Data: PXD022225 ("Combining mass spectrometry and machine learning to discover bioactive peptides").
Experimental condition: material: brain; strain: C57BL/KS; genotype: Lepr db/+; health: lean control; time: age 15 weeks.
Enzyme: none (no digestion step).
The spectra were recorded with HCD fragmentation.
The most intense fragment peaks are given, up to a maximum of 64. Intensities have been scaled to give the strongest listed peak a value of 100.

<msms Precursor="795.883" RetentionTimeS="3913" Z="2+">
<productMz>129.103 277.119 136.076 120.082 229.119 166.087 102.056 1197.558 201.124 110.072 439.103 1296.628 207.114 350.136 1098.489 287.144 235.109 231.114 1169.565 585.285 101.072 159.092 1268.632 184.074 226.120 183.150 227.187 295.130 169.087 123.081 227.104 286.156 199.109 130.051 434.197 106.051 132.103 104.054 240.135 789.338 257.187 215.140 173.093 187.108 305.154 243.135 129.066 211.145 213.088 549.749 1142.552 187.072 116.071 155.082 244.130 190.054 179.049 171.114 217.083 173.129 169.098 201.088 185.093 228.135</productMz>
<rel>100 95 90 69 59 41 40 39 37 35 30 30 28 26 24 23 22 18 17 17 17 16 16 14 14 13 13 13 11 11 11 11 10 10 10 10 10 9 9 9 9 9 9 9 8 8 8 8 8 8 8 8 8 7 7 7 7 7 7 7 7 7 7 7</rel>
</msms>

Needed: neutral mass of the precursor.
(m/z − 1.00728) × 2 = 1589.751 Da.

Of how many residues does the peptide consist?
Peptide length = 14 residues.

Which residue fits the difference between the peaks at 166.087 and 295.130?
Difference 129.043, in line with glutamate (E) (residue mass 129.043).

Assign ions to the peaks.
102.056 → imm E
120.082 → imm F
136.076 → imm Y
166.087 → y1
207.114 → a2
235.109 → b2
277.119 → y2-H2O
295.130 → y2
350.136 → b3
549.749 → b10²⁺
1098.489 → b10
1142.552 → y10
1169.565 → a11
1197.558 → b11
1268.632 → a12
1296.628 → b12

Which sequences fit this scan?
YADVYRDGTGVVEF, very high, 99%

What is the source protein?
Serine/arginine-rich splicing factor 1 (Srsf1, Q6PDM2), residues 149 to 162.

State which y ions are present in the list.
y1, y2 and y10.

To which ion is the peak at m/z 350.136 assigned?
The peak at m/z 350.136 is the ion b3, which here means the first 3 residues (YAD), charge 1+.

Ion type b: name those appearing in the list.
b2, b3, b10, b11 and b12.